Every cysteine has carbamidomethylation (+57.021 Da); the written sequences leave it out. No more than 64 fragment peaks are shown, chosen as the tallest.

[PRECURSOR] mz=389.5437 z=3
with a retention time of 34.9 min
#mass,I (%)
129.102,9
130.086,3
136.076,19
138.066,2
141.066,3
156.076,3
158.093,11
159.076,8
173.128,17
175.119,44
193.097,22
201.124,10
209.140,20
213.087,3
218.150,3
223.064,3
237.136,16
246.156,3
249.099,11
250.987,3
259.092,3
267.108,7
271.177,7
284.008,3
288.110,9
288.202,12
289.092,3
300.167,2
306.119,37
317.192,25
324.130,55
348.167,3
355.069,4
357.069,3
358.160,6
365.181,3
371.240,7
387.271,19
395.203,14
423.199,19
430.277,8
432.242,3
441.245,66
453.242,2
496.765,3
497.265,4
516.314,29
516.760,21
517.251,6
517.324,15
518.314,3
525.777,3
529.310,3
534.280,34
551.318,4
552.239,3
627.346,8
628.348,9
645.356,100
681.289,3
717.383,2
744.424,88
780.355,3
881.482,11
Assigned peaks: 175.119 = y(1), 288.202 = y(2), 387.271 = y(3), 516.314 = y(4), 645.356 = y(5), 744.424 = y(6), 881.482 = y(7), 441.245 = y(7)²⁺, 534.280 = y(9)²⁺, 423.199 = b(4), 780.355 = b(7), 158.093 = y(1)-NH3, 271.177 = y(2)-NH3, 627.346 = y(5)-H2O, 432.242 = y(7)-H2O²⁺, 129.102 = a(2), 395.203 = a(4), 209.140 = internal-HV-CO, 237.136 = internal-HV, 249.099 = internal-EH-H2O, 259.092 = internal-EE, 267.108 = internal-EH, 306.119 = internal-GEH-H2O, 324.130 = internal-GEH, 358.160 = internal-VEE, 517.324 = y(4) 13C
Match: VGEHVEEVLR
Estimated probability: 0.99
PTMs: none | Theoretical neutral mass: 1165.6091 Da | Precursor error: +0.1 ppm | Explained intensity: 73% | Bonds covered: 8 of 9 | Observed mass: 1165.609 Da | Order not fixed by the main ion series: G2-E3

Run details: The biological source of the sample is Mycobacterium tuberculosis TBR27. The sample: material: inner membrane domain fraction; medium: Middlebrook 7H9 with OADC. The protein sample was treated with trypsin for digestion. Spectra were acquired on Q Exactive.